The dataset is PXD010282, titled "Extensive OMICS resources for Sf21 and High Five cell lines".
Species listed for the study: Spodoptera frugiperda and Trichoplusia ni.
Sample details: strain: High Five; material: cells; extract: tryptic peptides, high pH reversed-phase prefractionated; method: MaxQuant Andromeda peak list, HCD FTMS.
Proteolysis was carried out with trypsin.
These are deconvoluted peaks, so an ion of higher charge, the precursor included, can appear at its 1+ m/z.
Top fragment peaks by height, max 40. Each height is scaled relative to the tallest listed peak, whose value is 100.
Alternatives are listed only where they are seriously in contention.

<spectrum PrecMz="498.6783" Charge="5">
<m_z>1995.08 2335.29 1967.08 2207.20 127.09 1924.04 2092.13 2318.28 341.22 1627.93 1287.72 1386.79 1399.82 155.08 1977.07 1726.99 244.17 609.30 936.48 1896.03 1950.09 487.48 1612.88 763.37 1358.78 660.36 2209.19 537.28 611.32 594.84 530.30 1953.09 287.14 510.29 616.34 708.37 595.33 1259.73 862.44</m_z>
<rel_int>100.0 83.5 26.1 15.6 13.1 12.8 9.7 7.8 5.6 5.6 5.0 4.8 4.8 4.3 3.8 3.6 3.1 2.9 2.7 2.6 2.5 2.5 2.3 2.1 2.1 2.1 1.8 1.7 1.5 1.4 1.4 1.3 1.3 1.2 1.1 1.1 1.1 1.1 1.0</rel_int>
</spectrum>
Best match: GPPREPEVVEERPPLRAPAAPPK
Chance of being right: 0.90
Modifications: none | Molecular formula: C111H181N33O32 | Calculated monoisotopic mass: 2488.3550 Da | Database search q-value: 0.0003 | Protein's organism: Trichoplusia ni | Neutral mass: 2488.355 Da | Order not fixed by the main ion series: G1-P2, P3-E5, P6-E7, E11-A20, P22-K23
Annotation: a2 (127.09), b2 (155.08), y2 (244.17), y3 (341.22), y14+++ (510.29), b5 (537.28), int(PREPE) (609.30), b7 (763.37), b8 (862.44), y13 (1399.82), y15 (1627.93), y16 (1726.99), y18 (1953.09), y21-NH3 (2318.28), y21 (2335.29)